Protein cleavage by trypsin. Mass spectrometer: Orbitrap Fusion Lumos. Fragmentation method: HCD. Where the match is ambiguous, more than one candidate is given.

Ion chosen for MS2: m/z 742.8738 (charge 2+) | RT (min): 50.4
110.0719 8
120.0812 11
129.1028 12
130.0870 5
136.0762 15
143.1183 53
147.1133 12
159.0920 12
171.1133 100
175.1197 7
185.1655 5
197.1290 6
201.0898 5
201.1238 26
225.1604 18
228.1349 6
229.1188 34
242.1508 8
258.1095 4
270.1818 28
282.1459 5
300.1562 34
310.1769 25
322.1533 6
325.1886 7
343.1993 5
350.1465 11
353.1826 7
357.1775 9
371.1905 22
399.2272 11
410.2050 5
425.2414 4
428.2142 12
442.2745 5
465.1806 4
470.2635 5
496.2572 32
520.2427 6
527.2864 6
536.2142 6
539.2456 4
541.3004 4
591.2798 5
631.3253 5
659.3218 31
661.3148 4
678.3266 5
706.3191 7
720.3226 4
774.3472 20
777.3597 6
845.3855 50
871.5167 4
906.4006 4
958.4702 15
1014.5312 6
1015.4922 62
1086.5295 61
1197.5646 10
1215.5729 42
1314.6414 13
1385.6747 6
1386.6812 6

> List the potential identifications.
1. VAVEAGIADYWYK: 0.99

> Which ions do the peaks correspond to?
147.1133,y1
310.1769,y2
496.2572,y3
659.3218,y4
774.3472,y5
845.3855,y6
958.4702,y7
1015.4922,y8
1086.5295,y9
1215.5729,y10
1314.6414,y11
1385.6747,y12
171.1133,b2
270.1818,b3
399.2272,b4
470.2635,b5
527.2864,b6
129.1028,y1-H2O
130.0870,y1-NH3
1197.5646,y10-H2O
143.1183,a2
201.0898,EA internal
201.1238,VE-CO internal
229.1188,VE internal
242.1508,AGI internal
258.1095,EAG internal
282.1459,AVE-H2O internal
300.1562,AVE internal
357.1775,VEAG internal
465.1806,DYW internal
536.2142,ADYW internal
136.0762,imm. Y
159.0920,imm. W
1386.6812,y12 13C

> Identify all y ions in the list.
y1, y2, y3, y4, y5, y6, y7, y8, y9, y10, y11 and y12.

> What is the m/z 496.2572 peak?
The identity of the m/z 496.2572 peak is y3: the last 3 residues (WYK), charge 1+.

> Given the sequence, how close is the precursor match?
Calculated m/z: 742.8746; error: -1.1 ppm.

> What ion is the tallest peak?
m/z 171.1133: b2, the first 2 residues (VA), charge 1+.